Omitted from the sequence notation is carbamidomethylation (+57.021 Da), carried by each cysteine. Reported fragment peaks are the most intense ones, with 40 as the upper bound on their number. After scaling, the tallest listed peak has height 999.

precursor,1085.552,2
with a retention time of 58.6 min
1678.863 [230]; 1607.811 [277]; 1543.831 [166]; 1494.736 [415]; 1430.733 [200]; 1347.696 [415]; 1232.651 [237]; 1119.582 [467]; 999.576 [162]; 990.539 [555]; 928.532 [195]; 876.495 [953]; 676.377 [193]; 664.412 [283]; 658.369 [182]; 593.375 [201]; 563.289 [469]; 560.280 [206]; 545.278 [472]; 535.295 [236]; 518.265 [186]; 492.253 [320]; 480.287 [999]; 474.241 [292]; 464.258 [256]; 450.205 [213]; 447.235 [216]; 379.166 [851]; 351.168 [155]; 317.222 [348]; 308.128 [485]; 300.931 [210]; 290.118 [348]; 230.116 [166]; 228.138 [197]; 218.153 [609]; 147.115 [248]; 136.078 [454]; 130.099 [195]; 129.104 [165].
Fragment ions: y4+ at 480.29, y8+ at 876.50, b4+ at 379.17, y2+ at 218.15, y9+ at 990.54, b3+ at 308.13, b6-H2O+ at 545.28, b6+ at 563.29, y10+ at 1119.58, imm Y at 136.08, y12+ at 1347.70, y13+ at 1494.74, b3-H2O+ at 290.12, y3+ at 317.22, b5+ at 492.25, b5-H2O+ at 474.24, y6+ at 664.41, y14+ at 1607.81, a5+ at 464.26, y1+ at 147.12, a6+ at 535.30, y15+ at 1678.86, int(PDAIY) at 560.28, y5+ at 593.38, y13-CH4SO+ at 1430.73, b7+ at 676.38, b7-H2O+ at 658.37, y1-H2O+ at 129.10, a4+ at 351.17
Interpretation: GSYALALM(ox)DLENPDAIYVAK
Posterior probability: 0.99
Elemental formula: C97H152N22O32S; Intensity explained: 84%; Bonds covered: 15 of 19; Organism: Carnobacterium maltaromaticum; Residues whose order the peaks leave open: G1-Y3, D9-L10, P13-D14

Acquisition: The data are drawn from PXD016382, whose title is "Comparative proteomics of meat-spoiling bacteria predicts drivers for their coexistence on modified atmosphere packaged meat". Sample conditions: material: bacterial cells; medium: meat simulation medium; time: exponential growth phase. Enzyme: trypsin. Mass spectrometer: Q Exactive HF-X. Fragmentation method: HCD.